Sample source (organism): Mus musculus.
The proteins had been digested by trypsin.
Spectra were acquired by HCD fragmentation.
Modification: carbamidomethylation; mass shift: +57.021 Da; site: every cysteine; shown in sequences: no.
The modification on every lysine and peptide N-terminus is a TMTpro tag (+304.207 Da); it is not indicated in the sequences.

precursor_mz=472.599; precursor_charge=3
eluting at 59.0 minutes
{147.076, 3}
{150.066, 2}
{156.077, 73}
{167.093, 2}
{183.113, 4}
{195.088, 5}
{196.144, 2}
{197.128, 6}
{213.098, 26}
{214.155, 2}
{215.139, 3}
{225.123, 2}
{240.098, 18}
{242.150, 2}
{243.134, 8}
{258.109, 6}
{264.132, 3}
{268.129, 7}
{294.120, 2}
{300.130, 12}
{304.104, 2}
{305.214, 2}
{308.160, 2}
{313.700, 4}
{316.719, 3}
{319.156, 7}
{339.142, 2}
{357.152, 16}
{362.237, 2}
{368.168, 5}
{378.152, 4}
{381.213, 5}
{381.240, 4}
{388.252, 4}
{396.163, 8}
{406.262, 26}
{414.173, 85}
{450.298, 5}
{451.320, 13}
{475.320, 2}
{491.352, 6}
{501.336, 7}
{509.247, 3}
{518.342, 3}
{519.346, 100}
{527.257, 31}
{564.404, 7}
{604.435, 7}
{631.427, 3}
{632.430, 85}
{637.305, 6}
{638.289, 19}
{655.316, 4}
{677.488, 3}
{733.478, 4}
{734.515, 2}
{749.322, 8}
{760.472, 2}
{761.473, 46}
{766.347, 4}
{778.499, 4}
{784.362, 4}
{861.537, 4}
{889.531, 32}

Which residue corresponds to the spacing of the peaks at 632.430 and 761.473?
The residue mass of glutamate (E) is 129.043, which matches the gap of 129.043.

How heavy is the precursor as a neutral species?
Take the m/z, subtract 1.00728, multiply what remains by 3, and you get 1414.775 Da.

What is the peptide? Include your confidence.
TLLEQLGGSGH [confident]

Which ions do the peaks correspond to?
y1 156.077; y2 213.098; y3 300.130; y4 357.152; y5 414.173; y6 527.257; y6 2+ 264.132; y7 655.316; y8 784.362; b1 406.262; b2 519.346; b3 632.430; b4 761.473; b5 889.531; y2-H2O 195.088; y4-H2O 339.142; y5-H2O 396.163; y6-H2O 509.247; y7-H2O 637.305; y7-NH3 638.289; y7-H2O 2+ 319.156; y8-H2O 766.347; b2-H2O 501.336; a2 491.352; a3 604.435; a4 733.478; a5 861.537; QL-CO internal 214.155; LE-CO internal 215.139; LE-H2O internal 225.123; EQ-H2O internal 240.098; QL internal 242.150; LE internal 243.134; EQ internal 258.109; cleaved tag 305.214